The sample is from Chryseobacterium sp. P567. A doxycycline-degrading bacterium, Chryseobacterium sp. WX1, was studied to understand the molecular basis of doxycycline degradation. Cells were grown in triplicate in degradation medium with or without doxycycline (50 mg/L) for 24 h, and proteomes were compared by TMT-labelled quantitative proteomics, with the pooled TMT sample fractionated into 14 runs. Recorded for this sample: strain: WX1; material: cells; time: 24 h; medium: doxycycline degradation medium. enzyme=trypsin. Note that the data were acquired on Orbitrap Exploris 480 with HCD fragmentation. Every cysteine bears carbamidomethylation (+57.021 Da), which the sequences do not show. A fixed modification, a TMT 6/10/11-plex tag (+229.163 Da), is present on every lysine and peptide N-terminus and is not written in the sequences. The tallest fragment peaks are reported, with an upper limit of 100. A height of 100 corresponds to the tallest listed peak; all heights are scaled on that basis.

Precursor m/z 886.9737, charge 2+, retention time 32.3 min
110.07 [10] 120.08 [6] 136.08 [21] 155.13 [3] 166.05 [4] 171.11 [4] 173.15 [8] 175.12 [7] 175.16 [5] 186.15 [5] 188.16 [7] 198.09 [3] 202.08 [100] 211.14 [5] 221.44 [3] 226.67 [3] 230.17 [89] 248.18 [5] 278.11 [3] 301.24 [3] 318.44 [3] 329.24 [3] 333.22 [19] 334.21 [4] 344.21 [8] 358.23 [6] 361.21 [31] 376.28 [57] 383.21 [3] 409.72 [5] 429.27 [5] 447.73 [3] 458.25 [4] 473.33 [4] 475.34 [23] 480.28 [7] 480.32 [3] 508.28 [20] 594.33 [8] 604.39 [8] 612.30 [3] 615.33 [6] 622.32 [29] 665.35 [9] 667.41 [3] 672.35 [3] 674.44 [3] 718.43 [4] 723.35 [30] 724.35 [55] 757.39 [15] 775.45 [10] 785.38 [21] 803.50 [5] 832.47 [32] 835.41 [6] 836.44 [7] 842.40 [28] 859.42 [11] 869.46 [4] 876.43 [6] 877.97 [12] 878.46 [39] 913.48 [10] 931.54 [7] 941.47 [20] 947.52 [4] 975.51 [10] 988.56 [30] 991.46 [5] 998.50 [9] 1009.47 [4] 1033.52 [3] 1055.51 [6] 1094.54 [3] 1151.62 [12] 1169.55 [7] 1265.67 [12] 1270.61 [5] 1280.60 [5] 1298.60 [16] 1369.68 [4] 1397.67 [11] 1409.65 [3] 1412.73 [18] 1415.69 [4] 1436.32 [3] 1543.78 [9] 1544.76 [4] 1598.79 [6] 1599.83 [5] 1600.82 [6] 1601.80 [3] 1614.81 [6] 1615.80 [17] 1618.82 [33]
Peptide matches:
* MFNYGVGGNEVK | firm, 99%
Elemental formula: C74[13C]8H127N17[15N]2O22S
Calculated monoisotopic mass: 1771.9333 Da
Mass error: -0.2 ppm
Intensity explained: 56%
Bond coverage: 11 of 11
Precursor neutral mass: 1771.933 Da
Cleavage: one end was not made by the enzyme
Order not shown by the fragments: none
Interpreted peaks:
120.08,F immonium
136.08,Y immonium
230.17,tag ion
278.11,int(NY)
333.22,a1
361.21,b1
376.28,y1
475.34,y2
480.28,a2
508.28,b2
594.33,a3
604.39,y3
622.32,b3
718.43,y4
757.39,a4
775.45,y5
785.38,b4
832.47,y6
842.40,b5
877.97,precursor-H2O 2+
878.46,precursor-NH3 2+
913.48,a6
931.54,y7
941.47,b6
988.56,y8
998.50,b7
1055.51,b8
1151.62,y9
1169.55,b9
1265.67,y10
1270.61,a10
1298.60,b10
1369.68,a11
1397.67,b11
1412.73,y11